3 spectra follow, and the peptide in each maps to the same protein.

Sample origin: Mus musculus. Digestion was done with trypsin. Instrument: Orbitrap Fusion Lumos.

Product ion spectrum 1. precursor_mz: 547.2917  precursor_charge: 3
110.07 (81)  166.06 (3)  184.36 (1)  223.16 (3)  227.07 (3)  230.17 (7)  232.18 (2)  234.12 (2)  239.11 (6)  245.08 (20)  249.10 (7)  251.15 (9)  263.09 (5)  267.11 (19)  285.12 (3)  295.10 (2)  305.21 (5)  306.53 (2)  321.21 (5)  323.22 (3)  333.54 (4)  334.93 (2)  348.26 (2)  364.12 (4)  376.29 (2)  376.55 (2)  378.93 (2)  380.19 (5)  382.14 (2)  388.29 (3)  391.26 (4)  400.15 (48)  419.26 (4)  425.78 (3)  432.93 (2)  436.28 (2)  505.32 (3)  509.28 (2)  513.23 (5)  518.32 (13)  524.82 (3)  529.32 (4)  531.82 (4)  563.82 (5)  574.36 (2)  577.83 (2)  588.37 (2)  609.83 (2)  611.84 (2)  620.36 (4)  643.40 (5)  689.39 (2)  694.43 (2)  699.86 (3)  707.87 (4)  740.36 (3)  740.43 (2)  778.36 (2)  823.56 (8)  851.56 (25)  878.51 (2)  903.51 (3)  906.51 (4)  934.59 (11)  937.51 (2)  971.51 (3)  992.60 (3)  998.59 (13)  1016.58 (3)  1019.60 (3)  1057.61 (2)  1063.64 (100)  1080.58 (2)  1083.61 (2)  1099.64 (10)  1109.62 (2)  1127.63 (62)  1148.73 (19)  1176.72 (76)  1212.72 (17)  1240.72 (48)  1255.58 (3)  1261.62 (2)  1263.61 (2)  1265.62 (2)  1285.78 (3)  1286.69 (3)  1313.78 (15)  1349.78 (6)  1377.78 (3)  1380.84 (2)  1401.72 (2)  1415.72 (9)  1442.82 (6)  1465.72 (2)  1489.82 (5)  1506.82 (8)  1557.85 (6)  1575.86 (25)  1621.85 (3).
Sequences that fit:
1. [TMTpro]-NK[TMTpro]M[Oxidation]EIHED, high
Identified fragments:
- 110.07: imm(H)
- 245.08: y2-H2O
- 263.09: y2
- 305.21: tag ion
- 380.19: internal EIH
- 382.14: y3-H2O
- 391.26: a1
- 400.15: y3
- 419.26: b1
- 513.23: y4
- 689.39: b6²⁺
- 823.56: a2
- 851.56: b2
- 934.59: b3-CH4SO
- 998.59: b3
- 1063.64: b4-CH4SO
- 1099.64: a4
- 1109.62: b4-H2O
- 1127.63: b4
- 1176.72: b5-CH4SO
- 1212.72: a5
- 1240.72: b5
- 1313.78: b6-CH4SO
- 1349.78: a6
- 1377.78: b6
- 1442.82: b7-CH4SO
- 1506.82: b7

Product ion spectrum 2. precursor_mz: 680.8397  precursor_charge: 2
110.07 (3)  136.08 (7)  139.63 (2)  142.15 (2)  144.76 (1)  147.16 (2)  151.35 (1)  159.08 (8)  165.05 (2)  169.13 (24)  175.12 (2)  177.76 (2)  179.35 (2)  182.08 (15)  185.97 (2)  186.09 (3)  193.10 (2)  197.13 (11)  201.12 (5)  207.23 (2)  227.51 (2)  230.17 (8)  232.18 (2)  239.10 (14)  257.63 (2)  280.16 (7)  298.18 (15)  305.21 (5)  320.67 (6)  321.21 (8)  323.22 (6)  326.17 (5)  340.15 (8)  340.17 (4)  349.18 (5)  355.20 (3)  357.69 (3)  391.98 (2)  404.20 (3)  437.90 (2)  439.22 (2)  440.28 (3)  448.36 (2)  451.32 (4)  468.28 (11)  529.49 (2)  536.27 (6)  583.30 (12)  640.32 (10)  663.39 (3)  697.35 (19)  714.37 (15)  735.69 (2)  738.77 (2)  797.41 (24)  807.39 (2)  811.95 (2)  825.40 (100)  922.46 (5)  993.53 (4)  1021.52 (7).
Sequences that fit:
1. [TMTpro]-YDGGQPVTGY, high
Identified fragments:
- 136.08: imm(Y)
- 159.08: internal TG
- 169.13: internal PV-CO
- 182.08: y1
- 186.09: internal GQ
- 197.13: internal PV
- 201.12: internal VT
- 239.10: y2
- 280.16: internal PVT-H2O
- 298.18: internal PVT
- 305.21: tag ion
- 340.15: y3
- 355.20: internal PVTG
- 439.22: y4
- 440.28: a1
- 468.28: b1
- 536.27: y5
- 583.30: b2
- 640.32: b3
- 697.35: b4
- 797.41: a5
- 807.39: b5-H2O
- 825.40: b5
- 922.46: b6
- 993.53: a7
- 1021.52: b7

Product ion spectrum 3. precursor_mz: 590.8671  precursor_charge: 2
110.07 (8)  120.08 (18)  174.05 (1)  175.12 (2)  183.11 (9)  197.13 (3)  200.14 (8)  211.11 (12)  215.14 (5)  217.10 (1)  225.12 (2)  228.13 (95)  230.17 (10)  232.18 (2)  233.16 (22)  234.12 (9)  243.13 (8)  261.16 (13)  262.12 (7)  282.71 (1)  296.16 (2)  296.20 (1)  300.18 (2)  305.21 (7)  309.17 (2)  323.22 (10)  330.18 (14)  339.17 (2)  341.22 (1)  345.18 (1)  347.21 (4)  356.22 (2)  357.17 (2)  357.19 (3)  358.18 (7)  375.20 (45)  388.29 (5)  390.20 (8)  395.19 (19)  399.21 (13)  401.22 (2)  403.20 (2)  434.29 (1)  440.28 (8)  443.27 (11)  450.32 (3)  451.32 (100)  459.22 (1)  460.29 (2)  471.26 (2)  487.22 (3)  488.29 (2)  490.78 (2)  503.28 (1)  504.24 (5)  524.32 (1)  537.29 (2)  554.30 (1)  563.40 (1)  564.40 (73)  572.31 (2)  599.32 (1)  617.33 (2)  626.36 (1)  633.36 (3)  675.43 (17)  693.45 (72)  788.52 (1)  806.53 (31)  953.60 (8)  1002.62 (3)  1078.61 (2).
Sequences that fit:
1. LNFLEIK[TMTpro], high
Identified fragments:
- 120.08: imm(F)
- 200.14: a2
- 211.11: b2-NH3
- 215.14: internal LE-CO
- 225.12: internal LE-H2O
- 228.13: b2
- 233.16: internal FL-CO
- 234.12: internal NF-CO
- 243.13: internal LE
- 261.16: internal FL
- 262.12: internal NF
- 305.21: tag ion
- 347.21: a3
- 356.22: internal LEI
- 357.19: b3-H2O
- 358.18: b3-NH3
- 375.20: b3
- 390.20: internal FLE
- 434.29: y1-NH3
- 451.32: y1
- 460.29: a4
- 471.26: b4-NH3
- 488.29: b4
- 503.28: internal FLEI
- 504.24: internal NFLE
- 564.40: y2
- 599.32: b5-H2O
- 617.33: b5
- 675.43: y3-H2O
- 693.45: y3
- 788.52: y4-H2O
- 806.53: y4
- 953.60: y5

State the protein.
Myosin-binding protein C, fast-type (Mybpc2, Q5XKE0).

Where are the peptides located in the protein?
LNFLEIK (518-524), YDGGQPVTGY (659-668), NKMEIHED (1079-1086).

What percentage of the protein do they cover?
25 of 1136 residues covered (2%).